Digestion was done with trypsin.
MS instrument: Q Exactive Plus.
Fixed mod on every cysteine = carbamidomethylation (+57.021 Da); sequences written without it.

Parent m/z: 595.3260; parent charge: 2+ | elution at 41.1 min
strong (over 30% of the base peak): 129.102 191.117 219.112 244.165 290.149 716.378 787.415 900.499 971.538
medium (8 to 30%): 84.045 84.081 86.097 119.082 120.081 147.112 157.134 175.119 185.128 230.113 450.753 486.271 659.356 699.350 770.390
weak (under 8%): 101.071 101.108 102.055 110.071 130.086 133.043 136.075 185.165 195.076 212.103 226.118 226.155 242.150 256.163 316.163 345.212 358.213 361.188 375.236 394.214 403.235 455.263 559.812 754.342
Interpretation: AFALAGNQNKR 0.99
Elemental formula: C51H84N18O15
Error: +0.9 ppm
Backbone bonds with an ion: 6 of 10
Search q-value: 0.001
Observed mass: 1188.637 Da
Specificity: one end was not made by the enzyme
Residues the ladder does not order: A1-F2, N7-K10
Interpreted peaks: Q-NH3 immonium = 84.05 | K-NH3 immonium = 84.08 | L/I immonium = 86.10 | Q immonium = 101.07 | K immonium = 101.11 | F immonium = 120.08 | int AL-CO = 157.13 | y1 = 175.12 | int AL = 185.13 | a2 = 191.12 | b2 = 219.11 | int LAG = 242.15 | int ALA = 256.16 | b3 = 290.15 | a4 = 375.24 | y7(2+) = 394.21 | b4 = 403.24 | y8(2+) = 450.75 | y9(2+) = 486.27 | y5 = 659.36 | y6-NH3 = 699.35 | y6 = 716.38 | y7-NH3 = 770.39 | y7 = 787.42 | y8 = 900.50 | y9 = 971.54